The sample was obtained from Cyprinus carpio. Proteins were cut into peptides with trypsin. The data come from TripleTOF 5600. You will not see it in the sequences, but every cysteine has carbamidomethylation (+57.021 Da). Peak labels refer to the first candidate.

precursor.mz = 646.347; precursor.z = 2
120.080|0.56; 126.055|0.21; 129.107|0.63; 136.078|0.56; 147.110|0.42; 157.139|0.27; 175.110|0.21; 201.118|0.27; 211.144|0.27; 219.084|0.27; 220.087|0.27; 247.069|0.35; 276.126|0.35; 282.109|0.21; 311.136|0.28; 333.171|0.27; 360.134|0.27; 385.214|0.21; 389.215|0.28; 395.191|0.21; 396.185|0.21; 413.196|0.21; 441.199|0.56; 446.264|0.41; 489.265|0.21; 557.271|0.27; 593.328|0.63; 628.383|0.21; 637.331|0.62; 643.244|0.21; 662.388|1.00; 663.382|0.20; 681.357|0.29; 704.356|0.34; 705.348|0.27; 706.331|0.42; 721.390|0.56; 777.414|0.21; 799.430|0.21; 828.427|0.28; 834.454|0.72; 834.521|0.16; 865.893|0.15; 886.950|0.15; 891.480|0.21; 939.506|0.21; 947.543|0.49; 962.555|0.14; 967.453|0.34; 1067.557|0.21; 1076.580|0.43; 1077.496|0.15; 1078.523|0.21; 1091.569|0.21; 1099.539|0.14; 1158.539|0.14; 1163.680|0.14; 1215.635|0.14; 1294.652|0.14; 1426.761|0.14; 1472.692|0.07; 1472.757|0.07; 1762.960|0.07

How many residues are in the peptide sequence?
11 amino acid residues.

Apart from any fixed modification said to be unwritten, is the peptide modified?
No, nothing to report.

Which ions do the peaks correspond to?
147.110 y1
333.171 y3
446.264 y4
593.328 y5
721.390 y6
834.454 y7
947.543 y8
1076.580 y9
201.118 y2-NH3
704.356 y6-NH3
441.199 b4-NH3
681.357 b6-H2O
828.427 b7-H2O
637.331 precursor-H2O^2+
389.215 internal-LQF
120.080 F immonium

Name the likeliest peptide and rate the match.
QSEILQFLDAK
Estimated probability: 99%